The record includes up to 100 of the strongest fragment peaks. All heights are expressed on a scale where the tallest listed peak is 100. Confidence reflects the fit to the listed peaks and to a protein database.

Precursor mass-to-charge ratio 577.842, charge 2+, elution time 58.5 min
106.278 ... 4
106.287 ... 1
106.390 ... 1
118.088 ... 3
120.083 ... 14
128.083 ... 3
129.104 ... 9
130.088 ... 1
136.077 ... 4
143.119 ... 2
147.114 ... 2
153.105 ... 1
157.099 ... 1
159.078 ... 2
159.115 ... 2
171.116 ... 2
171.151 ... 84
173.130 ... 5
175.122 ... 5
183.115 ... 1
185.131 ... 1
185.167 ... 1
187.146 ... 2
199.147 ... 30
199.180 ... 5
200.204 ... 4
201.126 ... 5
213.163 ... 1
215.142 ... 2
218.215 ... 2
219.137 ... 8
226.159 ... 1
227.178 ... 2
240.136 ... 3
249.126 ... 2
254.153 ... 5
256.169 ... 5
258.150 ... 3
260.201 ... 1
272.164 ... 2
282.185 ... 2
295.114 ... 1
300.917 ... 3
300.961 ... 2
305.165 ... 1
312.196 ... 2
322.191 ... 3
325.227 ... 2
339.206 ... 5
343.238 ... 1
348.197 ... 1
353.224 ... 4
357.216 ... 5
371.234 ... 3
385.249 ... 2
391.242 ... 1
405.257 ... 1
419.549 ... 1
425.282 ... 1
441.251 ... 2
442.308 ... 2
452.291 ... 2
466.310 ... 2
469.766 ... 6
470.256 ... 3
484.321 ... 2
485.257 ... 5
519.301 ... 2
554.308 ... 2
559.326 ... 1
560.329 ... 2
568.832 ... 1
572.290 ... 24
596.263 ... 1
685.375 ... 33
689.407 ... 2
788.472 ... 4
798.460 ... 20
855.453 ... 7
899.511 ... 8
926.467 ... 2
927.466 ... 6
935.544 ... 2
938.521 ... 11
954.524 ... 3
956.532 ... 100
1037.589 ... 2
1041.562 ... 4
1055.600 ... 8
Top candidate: VVGTLLSYFR 99%
Modified residues: none; Molecular formula: C55H87N13O14; Calculated monoisotopic mass: 1153.6495 Da; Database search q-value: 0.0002; Measured neutral mass: 1153.669 Da
Marked peaks: 120.083 Imm-F | 129.104 internal VG-CO | 136.077 Imm-Y | 157.099 internal VG | 159.078 internal GT | 171.151 a_2 | 173.130 internal LS-CO | 175.122 y_1 | 183.115 internal LS-H2O | 187.146 internal TL-CO | 199.147 b_2 | 201.126 internal LS | 215.142 internal TL | 227.178 internal LL | 240.136 internal VGT-H2O | 254.153 internal GTL-H2O | 256.169 b_3 | 258.150 internal VGT | 272.164 internal GTL | 305.165 y_2-NH3 | 322.191 y_2 | 339.206 b_4-H2O | 357.216 b_4 | 371.234 internal VGTL | 385.249 internal GTLL | 441.251 y_7-H2O 2+ | 452.291 b_5-H2O | 469.766 y_8-H2O 2+ | 470.256 y_8-NH3 2+ | 485.257 y_3 | 519.301 y_9-H2O 2+ | 568.832 precursor-H2O 2+ | 572.290 y_4 | 685.375 y_5 | 798.460 y_6 | 899.511 y_7 | 938.521 y_8-H2O | 956.532 y_8 | 1037.589 y_9-H2O | 1055.600 y_9

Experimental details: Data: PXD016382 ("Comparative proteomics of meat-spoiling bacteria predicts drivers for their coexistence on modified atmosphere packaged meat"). Experimental condition: material: bacterial cells; medium: meat simulation medium; time: exponential growth phase. Proteins were proteolysed with trypsin. Spectra were recorded on Q Exactive HF-X using HCD fragmentation.